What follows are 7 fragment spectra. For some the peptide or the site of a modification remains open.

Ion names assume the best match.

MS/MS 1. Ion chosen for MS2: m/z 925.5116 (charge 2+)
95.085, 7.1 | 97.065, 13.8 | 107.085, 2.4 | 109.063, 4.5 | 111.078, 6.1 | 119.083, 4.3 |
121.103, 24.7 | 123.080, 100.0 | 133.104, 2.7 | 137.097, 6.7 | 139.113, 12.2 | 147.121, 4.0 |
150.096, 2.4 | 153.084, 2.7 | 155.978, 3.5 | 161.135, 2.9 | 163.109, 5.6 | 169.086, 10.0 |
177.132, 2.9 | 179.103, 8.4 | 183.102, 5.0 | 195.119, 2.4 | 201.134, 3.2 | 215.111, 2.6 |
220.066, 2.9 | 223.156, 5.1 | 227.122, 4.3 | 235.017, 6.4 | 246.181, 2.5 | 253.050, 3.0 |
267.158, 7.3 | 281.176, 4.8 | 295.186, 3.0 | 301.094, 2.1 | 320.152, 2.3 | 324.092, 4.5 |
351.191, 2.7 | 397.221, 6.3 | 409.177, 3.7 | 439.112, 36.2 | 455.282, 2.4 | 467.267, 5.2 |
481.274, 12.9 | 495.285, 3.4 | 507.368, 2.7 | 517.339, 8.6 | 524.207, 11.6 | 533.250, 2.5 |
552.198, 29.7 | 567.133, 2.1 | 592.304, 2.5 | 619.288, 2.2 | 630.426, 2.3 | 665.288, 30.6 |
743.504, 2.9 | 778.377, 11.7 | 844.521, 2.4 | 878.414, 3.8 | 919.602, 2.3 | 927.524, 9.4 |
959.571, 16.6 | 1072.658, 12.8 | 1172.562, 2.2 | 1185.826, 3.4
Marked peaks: 246.181 is y2+ +VK, 517.339 is y5+ +GTL, 630.426 is y6+ +L, 743.504 is y7+ +L, 959.571 is y9+ +DT, 1072.658 is y10+ +L, 253.050 is b2+ +C(triox)T, 324.092 is b3+ +A, 439.112 is b4+ +D, 552.198 is b5+ +I, 665.288 is b6+ +L, 778.377 is b7+ +L, 524.207 is a5+
Top candidate: C(triox)TADILLLDTLLGTLVK
Match confidence: high

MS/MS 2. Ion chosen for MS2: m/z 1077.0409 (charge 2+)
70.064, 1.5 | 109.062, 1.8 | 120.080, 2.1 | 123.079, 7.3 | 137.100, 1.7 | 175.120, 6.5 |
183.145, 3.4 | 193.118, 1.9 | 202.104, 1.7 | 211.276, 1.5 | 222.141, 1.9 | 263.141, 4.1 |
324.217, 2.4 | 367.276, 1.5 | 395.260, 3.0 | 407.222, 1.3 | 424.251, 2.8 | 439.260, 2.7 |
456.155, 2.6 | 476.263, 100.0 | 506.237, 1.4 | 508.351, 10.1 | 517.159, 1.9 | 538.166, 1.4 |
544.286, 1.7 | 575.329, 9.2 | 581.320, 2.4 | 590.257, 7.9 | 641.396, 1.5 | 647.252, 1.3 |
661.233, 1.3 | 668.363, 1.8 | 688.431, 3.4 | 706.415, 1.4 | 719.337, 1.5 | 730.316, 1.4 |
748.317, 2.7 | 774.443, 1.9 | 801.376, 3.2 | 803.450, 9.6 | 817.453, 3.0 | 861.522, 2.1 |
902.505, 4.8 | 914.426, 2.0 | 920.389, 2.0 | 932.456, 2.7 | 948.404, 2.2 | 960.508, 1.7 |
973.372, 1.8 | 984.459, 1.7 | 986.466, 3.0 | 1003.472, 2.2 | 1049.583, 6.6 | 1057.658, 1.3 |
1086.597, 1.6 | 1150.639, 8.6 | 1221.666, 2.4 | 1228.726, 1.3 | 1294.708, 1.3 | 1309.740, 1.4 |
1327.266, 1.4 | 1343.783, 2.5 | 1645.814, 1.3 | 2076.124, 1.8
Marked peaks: 175.120 is y1+ +R, 476.263 is y4+ +PGF, 575.329 is y5+ +V, 803.450 is y7+ +DL, 902.505 is y8+ +V, 1049.583 is y9+ +F, 1150.639 is y10+ +T, 1221.666 is y11+ +A, 395.260 is b4+, 508.351 is b5+ +L, 932.456 is b9+, 1003.472 is b10+ +A, 914.426 is b9-H2O+, 70.064 is imm(P), 120.080 is imm(F)
Top candidate: LAPILC(triox)DGTATFVDLVPGFR
Match confidence: high

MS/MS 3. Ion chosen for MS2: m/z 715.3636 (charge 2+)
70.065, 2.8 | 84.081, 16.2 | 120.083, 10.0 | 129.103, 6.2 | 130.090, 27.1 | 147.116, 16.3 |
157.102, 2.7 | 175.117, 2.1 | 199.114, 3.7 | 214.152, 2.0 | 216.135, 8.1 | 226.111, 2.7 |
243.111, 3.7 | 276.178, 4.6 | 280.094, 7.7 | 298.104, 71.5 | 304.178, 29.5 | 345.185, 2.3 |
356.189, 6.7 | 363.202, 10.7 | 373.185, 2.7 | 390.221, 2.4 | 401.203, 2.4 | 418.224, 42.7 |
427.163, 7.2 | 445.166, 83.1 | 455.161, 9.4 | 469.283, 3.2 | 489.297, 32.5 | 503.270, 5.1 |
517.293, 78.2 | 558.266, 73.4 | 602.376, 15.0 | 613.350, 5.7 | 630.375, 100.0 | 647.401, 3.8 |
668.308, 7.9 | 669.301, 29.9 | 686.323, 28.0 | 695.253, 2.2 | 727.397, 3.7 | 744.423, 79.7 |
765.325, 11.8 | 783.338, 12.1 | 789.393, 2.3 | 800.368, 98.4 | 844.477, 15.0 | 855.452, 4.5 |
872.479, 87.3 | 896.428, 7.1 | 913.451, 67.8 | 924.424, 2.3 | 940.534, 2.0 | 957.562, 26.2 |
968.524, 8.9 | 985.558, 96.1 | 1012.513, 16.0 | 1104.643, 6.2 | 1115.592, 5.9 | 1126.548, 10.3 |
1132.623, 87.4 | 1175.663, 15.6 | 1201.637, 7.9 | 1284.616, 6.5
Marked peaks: 147.116 is y1+ +K, 298.104 is y2+ +C(triox), 558.266 is y4+ +IF, 686.323 is y5+ +Q, 800.368 is y6+ +N, 913.451 is y7+ +L, 1012.513 is y8+ +V, 1126.548 is y9+ +N, 304.178 is b2+ +RF, 418.224 is b3+ +N, 517.293 is b4+ +V, 630.375 is b5+ +L, 744.423 is b6+ +N, 872.479 is b7+ +Q, 985.558 is b8+ +I, 1132.623 is b9+ +F, 129.103 is y1-H2O+, 669.301 is y5-NH3+, 783.338 is y6-NH3+, 896.428 is y7-NH3+, 401.203 is b3-NH3+, 613.350 is b5-NH3+, 727.397 is b6-NH3+, 855.452 is b7-NH3+, 968.524 is b8-NH3+, 1115.592 is b9-NH3+, 276.178 is a2+, 390.221 is a3+, 489.297 is a4+, 602.376 is a5+, 1104.643 is a9+, 243.111 is internal-NQ, 469.283 is internal-LNQI, 84.081 is imm(K-NH3), 120.083 is imm(F)
Top candidate: RFNVLNQIFC(triox)K
Match confidence: high

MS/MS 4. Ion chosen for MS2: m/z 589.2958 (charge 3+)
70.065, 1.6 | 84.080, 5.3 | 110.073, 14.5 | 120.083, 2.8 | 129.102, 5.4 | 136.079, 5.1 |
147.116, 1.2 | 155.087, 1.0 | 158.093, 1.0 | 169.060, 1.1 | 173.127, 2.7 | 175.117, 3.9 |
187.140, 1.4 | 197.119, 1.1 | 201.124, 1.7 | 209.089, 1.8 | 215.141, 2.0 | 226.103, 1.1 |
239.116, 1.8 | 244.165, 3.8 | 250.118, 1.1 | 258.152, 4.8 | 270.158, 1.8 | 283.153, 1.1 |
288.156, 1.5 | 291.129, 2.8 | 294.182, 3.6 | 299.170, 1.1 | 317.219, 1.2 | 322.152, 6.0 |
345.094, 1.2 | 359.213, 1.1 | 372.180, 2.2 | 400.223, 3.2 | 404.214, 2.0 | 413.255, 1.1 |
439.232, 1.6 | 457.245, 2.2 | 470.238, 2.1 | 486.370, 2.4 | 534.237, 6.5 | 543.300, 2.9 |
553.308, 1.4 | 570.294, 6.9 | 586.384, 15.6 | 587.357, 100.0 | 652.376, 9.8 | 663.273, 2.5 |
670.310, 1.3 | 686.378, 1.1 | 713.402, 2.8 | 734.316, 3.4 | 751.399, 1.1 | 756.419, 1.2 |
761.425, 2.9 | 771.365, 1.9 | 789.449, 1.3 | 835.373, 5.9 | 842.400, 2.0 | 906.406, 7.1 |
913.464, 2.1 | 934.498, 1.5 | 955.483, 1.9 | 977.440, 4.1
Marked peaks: 175.117 is y1+ +R, 322.152 is y2+ +M(ox), 534.237 is y4+ +PD, 663.273 is y5+ +E, 734.316 is y6+ +A, 835.373 is y7+ +T, 906.406 is y8+ +A, 977.440 is y9+ +A, 652.376 is b6+, 789.449 is b7+ +H, 158.093 is y1-NH3+, 470.238 is y4-CH4SO+, 771.365 is y7-CH4SO+, 842.400 is y8-CH4SO+, 543.300 is b11-H2O++, 70.065 is imm(P), 110.073 is imm(H)
Top candidate: N(deam)GRLPLHAATAEPDM(ox)R
Match confidence: high

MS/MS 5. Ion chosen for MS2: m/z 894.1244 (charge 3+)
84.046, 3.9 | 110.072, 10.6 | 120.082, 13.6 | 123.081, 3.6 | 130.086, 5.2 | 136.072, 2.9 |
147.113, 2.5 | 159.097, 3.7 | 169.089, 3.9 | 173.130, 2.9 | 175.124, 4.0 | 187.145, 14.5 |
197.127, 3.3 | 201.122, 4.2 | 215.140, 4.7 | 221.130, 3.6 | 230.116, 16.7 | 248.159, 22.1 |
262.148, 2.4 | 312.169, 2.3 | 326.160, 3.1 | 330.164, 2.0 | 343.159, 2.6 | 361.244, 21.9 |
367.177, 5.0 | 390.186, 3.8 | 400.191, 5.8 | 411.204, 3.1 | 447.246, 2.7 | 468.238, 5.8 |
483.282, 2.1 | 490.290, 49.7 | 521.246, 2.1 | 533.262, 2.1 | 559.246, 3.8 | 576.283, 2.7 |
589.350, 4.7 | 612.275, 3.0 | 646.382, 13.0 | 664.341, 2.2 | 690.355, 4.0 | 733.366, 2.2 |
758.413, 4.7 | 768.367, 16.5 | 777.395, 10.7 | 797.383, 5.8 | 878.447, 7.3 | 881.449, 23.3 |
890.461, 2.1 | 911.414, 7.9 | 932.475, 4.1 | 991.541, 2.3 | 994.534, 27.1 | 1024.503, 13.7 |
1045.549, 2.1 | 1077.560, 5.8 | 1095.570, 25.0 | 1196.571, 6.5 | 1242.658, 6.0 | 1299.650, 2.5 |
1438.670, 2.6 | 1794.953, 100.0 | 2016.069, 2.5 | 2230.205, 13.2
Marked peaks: 147.113 is y1+ +K, 248.159 is y2+ +T, 361.244 is y3+ +L, 490.290 is y4+ +E, 589.350 is y5+ +V, 646.382 is y6+ +G, 797.383 is y7+ +C(triox), 911.414 is y8+ +N, 1024.503 is y9+ +L, 1196.571 is y11+ +TA, 1438.670 is y14+ +GGQ, 400.191 is b3+ +NER, 612.275 is b5+ +PD, 768.367 is b7+ +GV, 881.449 is b8+ +L, 994.534 is b9+ +L, 1095.570 is b10+ +T, 1242.658 is b11+ +F, 1299.650 is b12+ +G, 130.086 is y1-NH3+, 390.186 is y7-H2O++, 1077.560 is b10-H2O+, 187.145 is internal-LT-CO, 197.127 is internal-LT-H2O, 215.140 is internal-LT, 230.116 is internal-QT, 120.082 is imm(F)
Top candidate: NERPDGVLLTFGGQTALNC(triox)GVELTK
Match confidence: high

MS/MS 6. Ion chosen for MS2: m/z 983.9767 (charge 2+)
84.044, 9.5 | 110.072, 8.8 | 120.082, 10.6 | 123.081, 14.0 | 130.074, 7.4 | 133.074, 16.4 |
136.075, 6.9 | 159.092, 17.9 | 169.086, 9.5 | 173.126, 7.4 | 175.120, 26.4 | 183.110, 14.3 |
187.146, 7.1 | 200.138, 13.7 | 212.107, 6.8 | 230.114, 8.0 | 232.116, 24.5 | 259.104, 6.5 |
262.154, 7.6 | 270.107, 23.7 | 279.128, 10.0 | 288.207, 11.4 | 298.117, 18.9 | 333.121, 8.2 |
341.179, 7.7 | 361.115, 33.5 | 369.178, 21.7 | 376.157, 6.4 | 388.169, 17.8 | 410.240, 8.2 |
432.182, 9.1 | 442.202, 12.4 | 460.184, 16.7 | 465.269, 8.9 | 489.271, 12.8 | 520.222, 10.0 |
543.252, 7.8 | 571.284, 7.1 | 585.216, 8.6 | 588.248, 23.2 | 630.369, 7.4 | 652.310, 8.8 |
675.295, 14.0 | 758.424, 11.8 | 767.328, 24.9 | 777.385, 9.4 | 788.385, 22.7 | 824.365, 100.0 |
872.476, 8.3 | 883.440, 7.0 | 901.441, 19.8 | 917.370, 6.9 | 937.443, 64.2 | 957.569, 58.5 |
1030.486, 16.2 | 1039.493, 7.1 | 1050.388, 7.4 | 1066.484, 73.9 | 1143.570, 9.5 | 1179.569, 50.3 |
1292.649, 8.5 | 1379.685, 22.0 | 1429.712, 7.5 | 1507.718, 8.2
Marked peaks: 175.120 is y1+ +R, 288.207 is y2+ +L, 489.271 is y4+ +SN, 767.328 is y6+ +M(diox)D, 824.365 is y7+ +G, 937.443 is y8+ +L, 1066.484 is y9+ +E, 1179.569 is y10+ +L, 1292.649 is y11+ +L, 1379.685 is y12+ +S, 1507.718 is y13+ +Q, 361.115 is b3+ +AEC(cam), 460.184 is b4+ +V, 588.248 is b5+ +Q, 901.441 is b8+ +SLL, 1030.486 is b9+ +E, 1143.570 is b10+ +L, 883.440 is b8-H2O+, 333.121 is a3+, 84.044 is imm(E-H2O)
Top candidate: AEC(cam)VQSLLELGM(diox)DSNLR
Match confidence: high

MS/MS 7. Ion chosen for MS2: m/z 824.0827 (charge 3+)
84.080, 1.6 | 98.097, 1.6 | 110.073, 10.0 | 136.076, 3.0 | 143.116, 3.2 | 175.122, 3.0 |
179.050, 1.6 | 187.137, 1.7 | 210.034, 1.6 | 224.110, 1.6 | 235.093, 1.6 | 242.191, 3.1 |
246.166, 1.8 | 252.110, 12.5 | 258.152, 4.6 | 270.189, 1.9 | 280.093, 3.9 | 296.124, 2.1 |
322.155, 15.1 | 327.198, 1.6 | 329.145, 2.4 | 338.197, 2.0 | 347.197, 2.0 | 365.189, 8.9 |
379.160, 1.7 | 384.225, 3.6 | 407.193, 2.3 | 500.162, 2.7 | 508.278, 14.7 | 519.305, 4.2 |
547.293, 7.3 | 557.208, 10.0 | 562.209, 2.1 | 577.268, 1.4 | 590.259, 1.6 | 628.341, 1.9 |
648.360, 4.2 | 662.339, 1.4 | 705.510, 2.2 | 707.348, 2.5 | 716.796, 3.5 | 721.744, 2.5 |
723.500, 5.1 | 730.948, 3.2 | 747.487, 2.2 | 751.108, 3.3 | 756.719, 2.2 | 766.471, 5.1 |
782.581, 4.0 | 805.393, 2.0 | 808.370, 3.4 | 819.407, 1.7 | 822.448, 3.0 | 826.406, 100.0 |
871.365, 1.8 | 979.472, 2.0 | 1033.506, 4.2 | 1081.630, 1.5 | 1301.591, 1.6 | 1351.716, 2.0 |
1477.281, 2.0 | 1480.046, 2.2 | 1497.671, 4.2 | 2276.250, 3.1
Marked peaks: 175.122 is y1+ +R, 322.155 is y2+ +M(ox), 252.110 is b2+ +HN, 365.189 is b3+ +I, 577.268 is b5+ +PD, 1033.506 is b9+, 224.110 is a2+, 84.080 is imm(K-NH3), 110.073 is imm(H)
Top candidate: HNIPDKN(deam)GRLPLHAATAEPDM(ox)R
Match confidence: low
Alternative assignments: HNIPDKNGRLPLHAATAEPDM(ox)R via the M+1 peak - very low
Deamidation and a 13C precursor both add about 1 Da.

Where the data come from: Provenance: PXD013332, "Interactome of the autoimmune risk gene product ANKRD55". This one is from Homo sapiens. Experimental condition: strain: HEK293; material: cells; genotype: overexpression of FLAG-ANKRD55 isoform 001; extract: total protein extract, FLAG immunoprecipitate; method: nanoLC-MS/MS, LTQ Orbitrap XL, DDA CID. Peptides were produced with trypsin as the protease. Fragmentation | CID.